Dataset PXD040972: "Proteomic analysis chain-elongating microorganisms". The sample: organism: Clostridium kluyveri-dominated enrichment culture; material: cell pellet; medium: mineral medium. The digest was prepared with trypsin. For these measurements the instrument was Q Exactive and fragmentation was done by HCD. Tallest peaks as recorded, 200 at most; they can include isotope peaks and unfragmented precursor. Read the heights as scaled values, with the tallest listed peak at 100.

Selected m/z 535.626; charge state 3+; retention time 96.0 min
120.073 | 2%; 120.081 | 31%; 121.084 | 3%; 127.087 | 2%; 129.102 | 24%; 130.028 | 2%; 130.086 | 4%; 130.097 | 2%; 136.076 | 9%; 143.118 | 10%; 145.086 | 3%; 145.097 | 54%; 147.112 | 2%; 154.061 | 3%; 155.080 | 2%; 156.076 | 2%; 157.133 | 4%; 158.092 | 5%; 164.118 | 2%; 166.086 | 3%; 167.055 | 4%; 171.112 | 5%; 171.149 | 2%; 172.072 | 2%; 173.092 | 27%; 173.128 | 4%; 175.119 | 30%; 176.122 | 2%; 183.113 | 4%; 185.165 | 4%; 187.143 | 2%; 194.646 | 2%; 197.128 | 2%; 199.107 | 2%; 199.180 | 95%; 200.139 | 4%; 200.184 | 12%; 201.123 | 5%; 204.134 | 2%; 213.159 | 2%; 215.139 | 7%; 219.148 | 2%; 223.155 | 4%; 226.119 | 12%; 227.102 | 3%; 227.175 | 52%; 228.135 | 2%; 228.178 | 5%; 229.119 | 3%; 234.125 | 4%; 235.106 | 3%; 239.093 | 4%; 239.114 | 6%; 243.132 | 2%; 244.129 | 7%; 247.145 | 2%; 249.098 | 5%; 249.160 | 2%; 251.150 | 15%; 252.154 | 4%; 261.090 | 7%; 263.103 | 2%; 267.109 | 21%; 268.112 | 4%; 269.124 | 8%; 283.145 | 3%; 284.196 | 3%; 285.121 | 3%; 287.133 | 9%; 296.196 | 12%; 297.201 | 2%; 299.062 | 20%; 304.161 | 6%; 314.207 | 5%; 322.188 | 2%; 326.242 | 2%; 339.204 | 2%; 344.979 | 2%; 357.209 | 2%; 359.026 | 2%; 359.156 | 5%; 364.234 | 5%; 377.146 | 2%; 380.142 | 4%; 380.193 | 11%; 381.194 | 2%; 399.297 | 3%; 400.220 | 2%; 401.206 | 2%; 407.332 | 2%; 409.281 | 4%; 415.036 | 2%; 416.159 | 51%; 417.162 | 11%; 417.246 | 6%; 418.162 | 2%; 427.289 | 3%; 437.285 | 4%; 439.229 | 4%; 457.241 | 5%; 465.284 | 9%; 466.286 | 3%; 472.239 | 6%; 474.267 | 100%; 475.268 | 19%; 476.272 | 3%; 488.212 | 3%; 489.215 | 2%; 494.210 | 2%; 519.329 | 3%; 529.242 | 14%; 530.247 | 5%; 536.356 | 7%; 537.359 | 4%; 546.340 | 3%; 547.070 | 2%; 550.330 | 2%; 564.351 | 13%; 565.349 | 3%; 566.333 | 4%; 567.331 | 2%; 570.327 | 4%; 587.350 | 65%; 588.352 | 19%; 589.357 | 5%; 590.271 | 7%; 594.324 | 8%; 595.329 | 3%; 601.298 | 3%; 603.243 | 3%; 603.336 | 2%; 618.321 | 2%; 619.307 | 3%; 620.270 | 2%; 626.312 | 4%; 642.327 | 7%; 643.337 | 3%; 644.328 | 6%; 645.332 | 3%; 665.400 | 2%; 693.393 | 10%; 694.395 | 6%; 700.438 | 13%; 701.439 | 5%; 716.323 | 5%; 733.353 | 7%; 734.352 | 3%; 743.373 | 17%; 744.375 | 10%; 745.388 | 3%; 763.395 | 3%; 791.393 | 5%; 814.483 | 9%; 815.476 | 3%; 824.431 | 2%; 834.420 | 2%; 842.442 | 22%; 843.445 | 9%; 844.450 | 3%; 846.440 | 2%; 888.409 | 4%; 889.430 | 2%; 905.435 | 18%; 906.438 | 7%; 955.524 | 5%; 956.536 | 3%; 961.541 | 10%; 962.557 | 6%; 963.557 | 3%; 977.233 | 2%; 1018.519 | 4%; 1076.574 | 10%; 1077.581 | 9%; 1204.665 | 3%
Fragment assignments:
imm F 120.08
imm F isotope 121.08
a2 145.10
b2-H2O 155.08
y1-NH3 158.09
b2 173.09
y1 175.12
y1 isotope 176.12
internal ILG 284.20
y2-NH3 287.13
y2 304.16
internal DKN[Deamidated] 359.16
internal N[Deamidated]FN 377.15
y3-NH3 400.22
b4 401.21
y3 417.25
y4-NH3 457.24
internal LDKN[Deamidated] 472.24
y4 474.27
y4 isotope 475.27
y4 2nd isotope 476.27
y5-NH3 570.33
y5 587.35
y5 isotope 588.35
y5 2nd isotope 589.36
y10-NH3 2+ 594.32
b6-H2O 626.31
b6 644.33
b6 isotope 645.33
y6 700.44
y6 isotope 701.44
a7 763.40
b7 791.39
y7 814.48
b8-NH3 888.41
b8 905.44
b8 isotope 906.44
y8 961.54
b9 1018.52
y9 1076.57
y9 isotope 1077.58
y10 1204.67
Candidates, best first:
  TALDKN[Deamidated]FNILGIER	high
Calculated monoisotopic mass: 1603.8570 Da
Cleavages seen: 11 of 13
Precursor neutral mass: 1603.856 Da
Residues whose order the peaks leave open: T1-A2, L3-D4